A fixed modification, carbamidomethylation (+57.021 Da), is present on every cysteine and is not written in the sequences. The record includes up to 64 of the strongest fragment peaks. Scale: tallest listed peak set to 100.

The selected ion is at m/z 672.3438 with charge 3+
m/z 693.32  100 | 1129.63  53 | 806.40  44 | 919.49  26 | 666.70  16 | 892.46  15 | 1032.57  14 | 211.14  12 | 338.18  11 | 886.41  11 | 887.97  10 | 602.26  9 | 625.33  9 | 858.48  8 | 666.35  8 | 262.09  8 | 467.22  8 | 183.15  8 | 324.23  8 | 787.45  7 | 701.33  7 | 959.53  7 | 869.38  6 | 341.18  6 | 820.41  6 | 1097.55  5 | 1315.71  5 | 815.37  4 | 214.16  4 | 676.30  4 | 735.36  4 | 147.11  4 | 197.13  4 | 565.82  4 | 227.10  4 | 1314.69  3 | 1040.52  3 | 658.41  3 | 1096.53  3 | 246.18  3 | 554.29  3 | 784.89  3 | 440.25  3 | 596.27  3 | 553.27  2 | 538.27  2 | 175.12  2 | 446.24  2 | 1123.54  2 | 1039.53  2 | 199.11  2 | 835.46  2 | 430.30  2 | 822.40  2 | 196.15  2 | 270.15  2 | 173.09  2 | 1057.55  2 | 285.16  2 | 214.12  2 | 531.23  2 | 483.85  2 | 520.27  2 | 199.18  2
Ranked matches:
  GGM(+15.99)PTAAVNAPLILPEEYR - 90%
Formula: C89H143N23O28S | Theoretical neutral mass: 2014.0194 Da | Source protein: D-3-phosphoglycerate dehydrogenase (SMACR_03452, A0A8S8ZXM4)
Peak identities: 175.12 y1, 338.18 y2, 467.22 y3, 596.27 y4, 693.32 y5, 806.40 y6, 919.49 y7, 1032.57 y8, 1129.63 y9, 1314.69 y11, 262.09 b3, 531.23 b6, 602.26 b7, 701.33 b8, 815.37 b9, 886.41 b10, 1096.53 b12, 676.30 y5-NH3, 538.27 b7-CH4SO, 869.38 b10-NH3, 666.35 precursor-H2O+++, 173.09 TA internal, 183.15 PL-CO internal, 199.11 PT internal, 211.14 PL internal, 214.12 VN internal, 227.10 PE internal, 270.15 PTA internal, 285.16 AVN internal, 324.23 PLI internal, 341.18 PTAA internal, 440.25 PTAAV internal

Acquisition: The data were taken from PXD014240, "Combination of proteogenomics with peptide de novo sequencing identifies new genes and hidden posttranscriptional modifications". This sample is of Sordaria macrospora origin. The sample: strain: R19027 (wild type); genotype: wild type; genome: PRJNA391581; material: mycelium; time: 7 days; medium: BMM liquid medium; method: trypsin digestion, pH 8. Digestion was done with trypsin.